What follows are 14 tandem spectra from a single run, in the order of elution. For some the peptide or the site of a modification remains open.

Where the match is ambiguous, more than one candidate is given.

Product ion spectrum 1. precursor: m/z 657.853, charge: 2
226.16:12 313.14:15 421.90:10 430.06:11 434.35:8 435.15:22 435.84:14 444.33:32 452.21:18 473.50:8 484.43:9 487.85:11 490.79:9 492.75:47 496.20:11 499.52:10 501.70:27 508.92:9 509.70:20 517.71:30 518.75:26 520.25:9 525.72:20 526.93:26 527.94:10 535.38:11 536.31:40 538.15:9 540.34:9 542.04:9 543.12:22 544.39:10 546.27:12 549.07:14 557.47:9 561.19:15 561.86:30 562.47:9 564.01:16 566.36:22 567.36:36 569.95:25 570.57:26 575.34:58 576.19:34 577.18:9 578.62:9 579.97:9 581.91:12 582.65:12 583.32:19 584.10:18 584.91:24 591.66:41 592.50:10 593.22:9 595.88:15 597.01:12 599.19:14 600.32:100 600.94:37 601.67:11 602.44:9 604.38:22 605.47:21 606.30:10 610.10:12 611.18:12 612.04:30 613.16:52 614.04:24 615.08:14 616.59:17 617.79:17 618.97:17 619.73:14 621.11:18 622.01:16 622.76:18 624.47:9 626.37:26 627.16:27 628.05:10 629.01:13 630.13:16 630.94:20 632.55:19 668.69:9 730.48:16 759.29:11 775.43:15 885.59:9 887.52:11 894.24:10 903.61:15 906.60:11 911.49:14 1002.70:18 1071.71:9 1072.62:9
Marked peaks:
- 313.14: y2
- 540.34: y4
- 911.49: y7
- 1071.71: y8
- 536.31: y8(2+)
- 600.32: y9(2+)
- 775.43: b6
- 903.61: b7
- 1002.70: b8
- 575.34: b9(2+)
- 226.16: b2-H2O
Plausible peptides: {"DKC[Carbamidomethyl]SRKKVFF": 0.99}
PTMs: carbamidomethylation on C3; Chemical formula: C59H95N17O15S; Protein: DYRK-family kinase pom1 (pom1, Q09690); Precursor neutral mass: 1313.691 Da

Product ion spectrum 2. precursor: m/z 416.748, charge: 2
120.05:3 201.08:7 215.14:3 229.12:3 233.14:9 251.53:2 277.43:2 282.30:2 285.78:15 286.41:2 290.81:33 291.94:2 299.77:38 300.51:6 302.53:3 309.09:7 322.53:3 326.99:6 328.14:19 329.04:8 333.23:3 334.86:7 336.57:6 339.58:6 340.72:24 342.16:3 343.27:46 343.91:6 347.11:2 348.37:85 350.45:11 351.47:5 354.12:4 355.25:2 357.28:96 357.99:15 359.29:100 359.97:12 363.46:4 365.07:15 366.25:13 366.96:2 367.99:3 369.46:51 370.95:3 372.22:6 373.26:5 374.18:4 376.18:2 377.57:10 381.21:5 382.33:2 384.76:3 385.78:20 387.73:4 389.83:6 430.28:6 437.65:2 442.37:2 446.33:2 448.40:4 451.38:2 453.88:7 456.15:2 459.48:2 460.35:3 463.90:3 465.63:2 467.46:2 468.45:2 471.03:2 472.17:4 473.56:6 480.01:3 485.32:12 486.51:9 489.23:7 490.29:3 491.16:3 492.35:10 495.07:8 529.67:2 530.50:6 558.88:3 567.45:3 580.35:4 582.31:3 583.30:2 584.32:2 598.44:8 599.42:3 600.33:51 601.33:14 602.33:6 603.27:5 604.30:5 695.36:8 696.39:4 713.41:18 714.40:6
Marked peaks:
- 120.05: y1
- 233.14: y2
- 604.30: y5
- 359.29: y6(2+)
- 229.12: b2
- 472.17: b4
- 600.33: b5
- 713.41: b6
- 430.28: y4-H2O
- 350.45: y6-H2O(2+)
- 582.31: b5-H2O
- 695.36: b6-H2O
- 201.08: a2
- 357.28: a3
- 601.33: b5 isotope
- 714.40: b6 isotope
Plausible peptides: {"DLRSKIT": 0.90}
PTMs: none; Chemical formula: C35H65N11O12; Protein: Iron-sulfur cluster biogenesis chaperone, mitochondrial (ssc1, P22774); Precursor neutral mass: 831.481 Da

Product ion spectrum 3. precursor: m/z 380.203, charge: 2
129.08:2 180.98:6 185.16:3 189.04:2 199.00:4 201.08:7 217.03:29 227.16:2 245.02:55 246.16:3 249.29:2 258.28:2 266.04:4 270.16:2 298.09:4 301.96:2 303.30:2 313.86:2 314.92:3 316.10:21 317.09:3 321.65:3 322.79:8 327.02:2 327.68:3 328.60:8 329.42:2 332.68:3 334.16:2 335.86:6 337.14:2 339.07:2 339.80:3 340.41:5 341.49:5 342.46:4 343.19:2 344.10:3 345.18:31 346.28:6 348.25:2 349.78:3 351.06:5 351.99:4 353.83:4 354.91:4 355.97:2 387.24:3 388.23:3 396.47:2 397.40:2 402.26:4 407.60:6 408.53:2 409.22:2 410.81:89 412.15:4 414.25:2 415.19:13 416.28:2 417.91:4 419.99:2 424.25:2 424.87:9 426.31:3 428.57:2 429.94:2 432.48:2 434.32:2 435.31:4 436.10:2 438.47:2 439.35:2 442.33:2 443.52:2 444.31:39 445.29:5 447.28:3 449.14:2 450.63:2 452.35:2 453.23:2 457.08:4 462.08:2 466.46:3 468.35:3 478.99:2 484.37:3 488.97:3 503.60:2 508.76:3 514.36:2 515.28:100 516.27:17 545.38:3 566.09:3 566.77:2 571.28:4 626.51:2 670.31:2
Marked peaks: no assignments
Plausible peptides: none found
Precursor neutral mass: 758.391 Da

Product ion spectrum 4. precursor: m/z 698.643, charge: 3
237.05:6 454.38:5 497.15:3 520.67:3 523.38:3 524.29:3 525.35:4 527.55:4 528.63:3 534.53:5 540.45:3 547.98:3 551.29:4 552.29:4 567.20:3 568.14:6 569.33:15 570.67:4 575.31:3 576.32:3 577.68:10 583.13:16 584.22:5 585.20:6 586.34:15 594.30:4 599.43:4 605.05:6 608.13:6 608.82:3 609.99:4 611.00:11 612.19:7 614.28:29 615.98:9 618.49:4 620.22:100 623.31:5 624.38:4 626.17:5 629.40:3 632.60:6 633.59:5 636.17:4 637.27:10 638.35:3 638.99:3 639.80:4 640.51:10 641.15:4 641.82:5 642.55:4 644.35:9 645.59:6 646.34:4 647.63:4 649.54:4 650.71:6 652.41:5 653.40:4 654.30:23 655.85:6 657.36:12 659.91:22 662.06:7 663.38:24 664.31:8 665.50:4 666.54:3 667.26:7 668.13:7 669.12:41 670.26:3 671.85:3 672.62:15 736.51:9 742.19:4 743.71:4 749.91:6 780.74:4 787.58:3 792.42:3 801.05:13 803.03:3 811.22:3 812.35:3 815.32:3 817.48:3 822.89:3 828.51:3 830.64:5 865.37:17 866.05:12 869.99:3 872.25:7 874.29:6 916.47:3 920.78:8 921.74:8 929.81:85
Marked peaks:
- 237.05: y2
- 623.31: y5
- 672.62: b12(2+)
- 736.51: b13(2+)
- 801.05: b14(2+)
- 865.37: b15(2+)
- 929.81: b16(2+)
- 620.22: b16(3+)
- 669.12: b17(3+)
Plausible peptides: {"DGRAKPESSYHDQEEQFA": 0.75, "anything else": 0.25}
Precursor neutral mass: 2092.907 Da

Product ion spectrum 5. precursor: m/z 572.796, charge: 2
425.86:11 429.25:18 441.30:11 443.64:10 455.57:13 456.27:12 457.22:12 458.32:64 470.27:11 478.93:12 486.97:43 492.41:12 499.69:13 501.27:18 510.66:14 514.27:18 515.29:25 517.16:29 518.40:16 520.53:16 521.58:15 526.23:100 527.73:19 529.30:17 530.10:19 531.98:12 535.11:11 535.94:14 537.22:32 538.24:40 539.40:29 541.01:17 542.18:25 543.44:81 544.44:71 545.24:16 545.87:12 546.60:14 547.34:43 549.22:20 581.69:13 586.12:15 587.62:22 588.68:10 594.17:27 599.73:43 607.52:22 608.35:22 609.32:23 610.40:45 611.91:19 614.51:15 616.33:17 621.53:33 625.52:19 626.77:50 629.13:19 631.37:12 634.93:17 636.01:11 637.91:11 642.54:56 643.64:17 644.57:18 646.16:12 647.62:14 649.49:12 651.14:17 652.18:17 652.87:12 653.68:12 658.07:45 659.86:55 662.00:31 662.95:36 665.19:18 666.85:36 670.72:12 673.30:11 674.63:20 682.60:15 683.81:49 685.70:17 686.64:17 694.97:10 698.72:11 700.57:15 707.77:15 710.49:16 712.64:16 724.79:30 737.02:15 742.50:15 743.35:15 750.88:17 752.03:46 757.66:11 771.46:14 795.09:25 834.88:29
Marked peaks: no assignments
Plausible peptides: unidentified
Precursor neutral mass: 1143.577 Da

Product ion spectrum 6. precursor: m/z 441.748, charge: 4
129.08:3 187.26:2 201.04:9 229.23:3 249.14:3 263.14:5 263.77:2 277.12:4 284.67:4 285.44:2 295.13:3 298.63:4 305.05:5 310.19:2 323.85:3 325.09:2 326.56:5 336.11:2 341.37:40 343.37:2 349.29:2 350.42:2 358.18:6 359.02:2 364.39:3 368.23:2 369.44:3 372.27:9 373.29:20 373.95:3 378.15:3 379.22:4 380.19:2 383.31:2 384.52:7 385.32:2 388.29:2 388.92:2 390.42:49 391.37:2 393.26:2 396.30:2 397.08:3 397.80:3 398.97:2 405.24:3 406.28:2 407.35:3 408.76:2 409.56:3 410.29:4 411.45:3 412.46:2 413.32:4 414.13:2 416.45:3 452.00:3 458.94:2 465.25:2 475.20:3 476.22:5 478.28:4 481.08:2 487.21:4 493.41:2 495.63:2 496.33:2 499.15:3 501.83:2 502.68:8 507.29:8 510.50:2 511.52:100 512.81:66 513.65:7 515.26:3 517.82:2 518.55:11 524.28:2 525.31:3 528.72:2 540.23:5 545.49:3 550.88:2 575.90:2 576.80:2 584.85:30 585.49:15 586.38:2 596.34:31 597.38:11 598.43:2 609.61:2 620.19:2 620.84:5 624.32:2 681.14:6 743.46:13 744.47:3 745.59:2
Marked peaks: no assignments
Plausible peptides: no peptide assigned
Precursor neutral mass: 1762.963 Da

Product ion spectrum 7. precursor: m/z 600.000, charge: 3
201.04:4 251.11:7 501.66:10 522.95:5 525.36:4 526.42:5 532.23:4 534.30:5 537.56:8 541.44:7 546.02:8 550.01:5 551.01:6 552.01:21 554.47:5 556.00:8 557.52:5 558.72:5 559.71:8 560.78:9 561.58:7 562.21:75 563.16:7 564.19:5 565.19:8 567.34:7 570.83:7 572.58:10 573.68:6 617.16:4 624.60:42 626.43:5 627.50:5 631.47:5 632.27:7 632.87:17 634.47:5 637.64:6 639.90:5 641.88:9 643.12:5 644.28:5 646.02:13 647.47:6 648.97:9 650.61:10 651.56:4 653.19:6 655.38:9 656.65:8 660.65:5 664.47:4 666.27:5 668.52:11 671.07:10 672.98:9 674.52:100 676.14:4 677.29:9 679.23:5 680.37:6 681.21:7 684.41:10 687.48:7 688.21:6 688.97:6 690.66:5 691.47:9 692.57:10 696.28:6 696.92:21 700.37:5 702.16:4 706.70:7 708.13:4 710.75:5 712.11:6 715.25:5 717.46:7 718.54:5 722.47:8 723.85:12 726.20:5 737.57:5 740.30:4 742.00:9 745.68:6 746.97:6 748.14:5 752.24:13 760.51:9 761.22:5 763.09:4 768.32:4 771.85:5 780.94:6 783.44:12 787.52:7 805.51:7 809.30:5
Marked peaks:
- 567.34: y5
- 632.87: y11(2+)
- 696.92: y12(2+)
- 760.51: y13(2+)
- 559.71: b9(2+)
- 723.85: b12(2+)
Plausible peptides: {"DYQKVIRNTIKSIGY": 0.90}
PTMs: none; Chemical formula: C81H132N22O24; Protein: S-adenosylmethionine synthase (sam1, O60198); Precursor neutral mass: 1796.978 Da

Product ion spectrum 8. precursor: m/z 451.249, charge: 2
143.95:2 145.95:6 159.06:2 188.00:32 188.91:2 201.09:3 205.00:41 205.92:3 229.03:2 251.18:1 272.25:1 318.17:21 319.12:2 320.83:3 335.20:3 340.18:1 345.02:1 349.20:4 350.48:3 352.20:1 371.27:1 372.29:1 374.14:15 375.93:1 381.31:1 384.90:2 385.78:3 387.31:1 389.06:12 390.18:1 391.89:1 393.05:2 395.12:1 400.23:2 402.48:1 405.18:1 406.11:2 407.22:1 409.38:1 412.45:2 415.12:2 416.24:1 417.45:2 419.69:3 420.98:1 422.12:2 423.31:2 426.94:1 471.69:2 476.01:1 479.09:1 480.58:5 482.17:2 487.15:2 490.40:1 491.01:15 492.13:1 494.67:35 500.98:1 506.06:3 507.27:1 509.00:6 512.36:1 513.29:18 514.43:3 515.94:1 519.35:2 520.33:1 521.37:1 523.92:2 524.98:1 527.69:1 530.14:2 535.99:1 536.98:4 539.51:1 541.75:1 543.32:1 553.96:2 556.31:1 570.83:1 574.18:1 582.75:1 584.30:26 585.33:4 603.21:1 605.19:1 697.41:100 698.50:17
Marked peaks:
- 205.00: y1
- 318.17: y2
- 389.06: y3
- 513.29: b4
- 584.30: b5
- 697.41: b6
- 159.06: imm W
- 390.18: y3 isotope
- 514.43: b4 isotope
- 585.33: b5 isotope
- 698.50: b6 isotope
Plausible peptides: {"DRQIALW": 0.85, "anything else": 0.15}
PTMs: none; Chemical formula: C41H64N12O11; Protein: Coronin-like protein crn1 (crn1, O13923); Precursor neutral mass: 900.483 Da

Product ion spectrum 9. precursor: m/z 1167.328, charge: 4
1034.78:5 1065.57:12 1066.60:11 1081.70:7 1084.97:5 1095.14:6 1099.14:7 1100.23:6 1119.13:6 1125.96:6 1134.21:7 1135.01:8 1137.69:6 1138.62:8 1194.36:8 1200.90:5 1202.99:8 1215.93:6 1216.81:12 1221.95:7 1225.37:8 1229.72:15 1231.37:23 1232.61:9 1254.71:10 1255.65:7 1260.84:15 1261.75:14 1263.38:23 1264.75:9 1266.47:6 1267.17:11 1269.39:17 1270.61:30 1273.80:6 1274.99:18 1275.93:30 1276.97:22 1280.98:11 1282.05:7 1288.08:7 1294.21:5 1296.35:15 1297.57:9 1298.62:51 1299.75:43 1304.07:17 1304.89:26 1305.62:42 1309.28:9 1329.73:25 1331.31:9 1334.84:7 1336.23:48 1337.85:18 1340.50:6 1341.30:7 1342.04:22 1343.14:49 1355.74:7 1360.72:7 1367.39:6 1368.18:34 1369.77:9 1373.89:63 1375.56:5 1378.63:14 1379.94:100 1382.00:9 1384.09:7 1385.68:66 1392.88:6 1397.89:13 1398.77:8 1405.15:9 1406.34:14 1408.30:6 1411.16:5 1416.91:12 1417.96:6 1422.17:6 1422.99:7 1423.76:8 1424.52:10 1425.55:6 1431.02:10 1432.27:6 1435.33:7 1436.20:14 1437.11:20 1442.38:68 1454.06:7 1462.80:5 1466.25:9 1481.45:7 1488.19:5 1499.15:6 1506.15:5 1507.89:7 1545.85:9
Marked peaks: no assignments
Plausible peptides: none found
Precursor neutral mass: 4665.283 Da

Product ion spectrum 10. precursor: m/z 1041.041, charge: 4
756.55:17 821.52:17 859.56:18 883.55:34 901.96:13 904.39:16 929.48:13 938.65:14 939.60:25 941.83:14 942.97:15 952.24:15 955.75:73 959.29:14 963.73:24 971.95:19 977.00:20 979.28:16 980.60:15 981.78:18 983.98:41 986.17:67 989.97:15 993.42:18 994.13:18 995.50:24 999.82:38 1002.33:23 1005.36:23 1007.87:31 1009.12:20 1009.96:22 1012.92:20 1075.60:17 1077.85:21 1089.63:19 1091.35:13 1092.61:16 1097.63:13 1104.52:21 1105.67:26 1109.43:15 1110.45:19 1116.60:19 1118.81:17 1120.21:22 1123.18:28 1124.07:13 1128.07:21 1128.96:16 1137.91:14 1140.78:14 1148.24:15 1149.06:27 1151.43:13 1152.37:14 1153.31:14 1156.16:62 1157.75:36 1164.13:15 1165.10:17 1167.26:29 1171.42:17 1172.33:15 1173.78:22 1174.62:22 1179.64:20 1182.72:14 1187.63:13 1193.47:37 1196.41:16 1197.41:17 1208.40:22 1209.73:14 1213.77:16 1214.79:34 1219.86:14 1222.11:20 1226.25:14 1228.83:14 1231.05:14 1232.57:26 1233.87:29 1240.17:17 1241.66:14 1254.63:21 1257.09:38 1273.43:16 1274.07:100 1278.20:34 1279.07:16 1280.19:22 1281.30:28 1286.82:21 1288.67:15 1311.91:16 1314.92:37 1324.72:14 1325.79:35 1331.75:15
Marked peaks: no assignments
Plausible peptides: unknown
Precursor neutral mass: 4160.135 Da

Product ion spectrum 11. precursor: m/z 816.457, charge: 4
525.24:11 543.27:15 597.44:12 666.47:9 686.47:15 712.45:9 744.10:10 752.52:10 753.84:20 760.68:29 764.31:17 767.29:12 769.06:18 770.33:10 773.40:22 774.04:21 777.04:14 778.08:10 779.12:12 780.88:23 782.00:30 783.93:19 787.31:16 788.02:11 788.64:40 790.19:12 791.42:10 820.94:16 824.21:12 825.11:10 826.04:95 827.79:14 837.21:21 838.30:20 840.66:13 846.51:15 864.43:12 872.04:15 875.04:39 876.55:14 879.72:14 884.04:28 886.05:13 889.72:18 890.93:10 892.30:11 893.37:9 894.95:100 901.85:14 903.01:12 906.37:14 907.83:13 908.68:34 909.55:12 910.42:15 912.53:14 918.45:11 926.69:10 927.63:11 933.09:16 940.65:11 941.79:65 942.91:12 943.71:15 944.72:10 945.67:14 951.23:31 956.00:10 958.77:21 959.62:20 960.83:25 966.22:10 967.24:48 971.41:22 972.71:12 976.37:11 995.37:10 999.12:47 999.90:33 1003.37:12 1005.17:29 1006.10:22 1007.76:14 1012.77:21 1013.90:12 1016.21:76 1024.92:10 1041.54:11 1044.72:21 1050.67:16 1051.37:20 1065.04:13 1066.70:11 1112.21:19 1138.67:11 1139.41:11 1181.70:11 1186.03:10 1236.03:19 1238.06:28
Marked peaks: no assignments
Plausible peptides: no confident match
Precursor neutral mass: 3261.799 Da

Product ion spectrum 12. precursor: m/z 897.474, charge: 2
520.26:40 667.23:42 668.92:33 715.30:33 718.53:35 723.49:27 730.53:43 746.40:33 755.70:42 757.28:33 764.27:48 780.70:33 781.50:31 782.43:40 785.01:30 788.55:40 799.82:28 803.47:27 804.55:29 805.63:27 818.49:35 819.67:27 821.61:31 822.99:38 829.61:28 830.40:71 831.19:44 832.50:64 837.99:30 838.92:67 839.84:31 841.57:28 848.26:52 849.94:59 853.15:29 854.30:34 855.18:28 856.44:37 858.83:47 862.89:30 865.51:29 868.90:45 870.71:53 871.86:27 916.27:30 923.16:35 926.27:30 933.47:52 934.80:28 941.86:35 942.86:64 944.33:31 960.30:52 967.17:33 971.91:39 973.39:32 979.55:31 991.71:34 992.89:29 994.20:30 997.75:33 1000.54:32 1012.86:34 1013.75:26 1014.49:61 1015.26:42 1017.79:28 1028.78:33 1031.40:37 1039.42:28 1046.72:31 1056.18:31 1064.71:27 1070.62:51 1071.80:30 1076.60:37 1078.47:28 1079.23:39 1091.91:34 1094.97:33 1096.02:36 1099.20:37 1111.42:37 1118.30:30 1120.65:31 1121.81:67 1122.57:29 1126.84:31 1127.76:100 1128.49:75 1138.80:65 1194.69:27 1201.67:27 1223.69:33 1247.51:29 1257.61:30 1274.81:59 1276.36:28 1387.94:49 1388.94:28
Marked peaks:
- 520.26: y5
- 780.70: y7
- 1064.71: y10
- 1121.81: y11
- 804.55: y16(2+)
- 730.53: b8
- 1127.76: b12
- 1274.81: b13
- 1387.94: b14
- 1388.94: b14 isotope
Plausible peptides: {"DAGKSTLGGNILFLTGMV": 0.90}
PTMs: none; Chemical formula: C79H132N20O25S; Protein: Eukaryotic peptide chain release factor GTP-binding subunit (sup35, O74718); Precursor neutral mass: 1792.933 Da

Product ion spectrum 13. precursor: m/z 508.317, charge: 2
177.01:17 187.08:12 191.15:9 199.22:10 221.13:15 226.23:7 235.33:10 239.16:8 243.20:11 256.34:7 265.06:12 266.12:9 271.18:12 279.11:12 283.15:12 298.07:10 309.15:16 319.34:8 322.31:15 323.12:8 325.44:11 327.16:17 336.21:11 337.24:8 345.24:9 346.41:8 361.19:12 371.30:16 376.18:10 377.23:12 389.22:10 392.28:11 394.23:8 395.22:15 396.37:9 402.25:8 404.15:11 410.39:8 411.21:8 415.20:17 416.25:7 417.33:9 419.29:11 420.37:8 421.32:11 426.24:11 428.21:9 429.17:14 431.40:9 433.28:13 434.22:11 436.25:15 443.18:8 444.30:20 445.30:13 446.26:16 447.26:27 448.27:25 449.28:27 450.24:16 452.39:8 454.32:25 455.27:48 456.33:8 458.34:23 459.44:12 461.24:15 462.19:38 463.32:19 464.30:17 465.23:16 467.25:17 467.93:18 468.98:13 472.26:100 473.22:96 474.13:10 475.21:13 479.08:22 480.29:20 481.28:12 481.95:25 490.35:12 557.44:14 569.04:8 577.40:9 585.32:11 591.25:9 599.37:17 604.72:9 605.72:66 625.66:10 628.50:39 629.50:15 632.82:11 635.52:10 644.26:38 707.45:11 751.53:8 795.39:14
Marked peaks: no assignments
Plausible peptides: no reliable match
Precursor neutral mass: 1014.619 Da

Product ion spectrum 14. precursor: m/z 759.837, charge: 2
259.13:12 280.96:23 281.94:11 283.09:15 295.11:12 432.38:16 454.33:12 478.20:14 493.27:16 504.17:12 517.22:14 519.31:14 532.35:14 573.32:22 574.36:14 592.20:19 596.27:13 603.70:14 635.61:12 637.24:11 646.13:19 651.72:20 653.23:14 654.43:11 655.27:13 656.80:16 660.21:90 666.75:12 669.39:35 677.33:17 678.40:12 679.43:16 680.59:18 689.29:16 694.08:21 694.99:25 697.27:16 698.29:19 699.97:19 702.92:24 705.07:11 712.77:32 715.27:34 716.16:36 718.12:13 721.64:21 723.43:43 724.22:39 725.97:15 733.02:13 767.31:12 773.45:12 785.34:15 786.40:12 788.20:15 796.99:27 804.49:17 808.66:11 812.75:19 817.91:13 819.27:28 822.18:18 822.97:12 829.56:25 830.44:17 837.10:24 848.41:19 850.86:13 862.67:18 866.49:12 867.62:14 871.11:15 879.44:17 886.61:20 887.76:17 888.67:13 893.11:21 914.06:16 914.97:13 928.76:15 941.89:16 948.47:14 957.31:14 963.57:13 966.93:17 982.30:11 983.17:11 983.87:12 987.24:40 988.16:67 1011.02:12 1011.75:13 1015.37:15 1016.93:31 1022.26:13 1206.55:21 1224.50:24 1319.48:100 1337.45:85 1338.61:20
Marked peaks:
- 295.11: y2
- 773.45: y6
- 1022.26: b8
- 1224.50: b10
- 1337.45: b11
- 1319.48: b11-H2O
- 1338.61: b11 isotope
Plausible peptides: {"[Acetyl]-MEESNLFETTLY": 0.90}
PTMs: acetylation on the N-terminus; Chemical formula: C67H99N13O25S; Protein: Putative aminodeoxychorismate lyase (SPBC19G7.02, O42951); Precursor neutral mass: 1517.659 Da

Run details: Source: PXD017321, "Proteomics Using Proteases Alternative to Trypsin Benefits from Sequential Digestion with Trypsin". Material from Schizosaccharomyces pombe OY26 was analysed. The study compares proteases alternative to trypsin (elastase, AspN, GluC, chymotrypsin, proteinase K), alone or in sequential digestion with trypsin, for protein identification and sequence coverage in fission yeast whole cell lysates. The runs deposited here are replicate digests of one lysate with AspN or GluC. Proteins were cut into peptides with Asp-N. Spectra were recorded on LTQ Orbitrap Elite using CID fragmentation. Fragments were measured at unit resolution, so match them within 0.5 m/z.